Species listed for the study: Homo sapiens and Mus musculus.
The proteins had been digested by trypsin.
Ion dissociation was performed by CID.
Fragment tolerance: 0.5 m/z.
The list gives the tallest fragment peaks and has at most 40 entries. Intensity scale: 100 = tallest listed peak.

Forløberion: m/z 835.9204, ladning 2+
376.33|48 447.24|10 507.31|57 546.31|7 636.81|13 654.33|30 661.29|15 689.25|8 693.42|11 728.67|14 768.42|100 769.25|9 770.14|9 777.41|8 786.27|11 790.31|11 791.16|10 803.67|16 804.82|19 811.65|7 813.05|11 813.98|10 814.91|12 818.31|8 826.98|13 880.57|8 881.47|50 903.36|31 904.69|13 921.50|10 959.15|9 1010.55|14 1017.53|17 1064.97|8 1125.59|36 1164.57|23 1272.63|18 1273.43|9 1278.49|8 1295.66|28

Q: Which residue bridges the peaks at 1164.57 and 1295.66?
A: The gap amounts to 131.09; the matching residue is methionine (M) at residue mass 131.04.

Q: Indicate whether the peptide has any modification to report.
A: Yes, the peptide carries oxidation on M5 and a TMT 6/10/11-plex tag on K12.

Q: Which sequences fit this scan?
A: {"VDALM[Oxidation]DEINFMK[TMT6plex]": 0.99}

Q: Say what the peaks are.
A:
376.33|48 [y1] 447.24|10 [?] 507.31|57 [y2] 546.31|7 [b5] 636.81|13 [y8++] 654.33|30 [y3] 661.29|15 [b6] 689.25|8 [?] 693.42|11 [y9++] 728.67|14 [?] 768.42|100 [y4] 769.25|9 [y4 isotope] 770.14|9 [?] 777.41|8 [y11-H2O++] 786.27|11 [?] 790.31|11 [b7] 791.16|10 [?] 803.67|16 [?] 804.82|19 [?] 811.65|7 [?] 813.05|11 [?] 813.98|10 [?] 814.91|12 [?] 818.31|8 [?] 826.98|13 [prec-H2O++] 880.57|8 [?] 881.47|50 [y5] 903.36|31 [b8] 904.69|13 [?] 921.50|10 [?] 959.15|9 [?] 1010.55|14 [y6] 1017.53|17 [b9] 1064.97|8 [?] 1125.59|36 [y7] 1164.57|23 [b10] 1272.63|18 [y8] 1273.43|9 [?] 1278.49|8 [b11-NH3] 1295.66|28 [b11]

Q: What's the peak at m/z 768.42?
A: You are looking at y4 at m/z 768.42, which corresponds to the last 4 residues (NFMK), charge 1+.

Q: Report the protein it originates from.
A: Keratin, type II cytoskeletal 5 (KRT5, P13647, Homo sapiens), residues 293 to 304 (not unique: other genes encoding it, 1).

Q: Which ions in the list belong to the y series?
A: y1, y2, y3, y4, y5, y6, y7, y8 and y9.

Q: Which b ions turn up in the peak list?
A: b5, b6, b7, b8, b9, b10 and b11.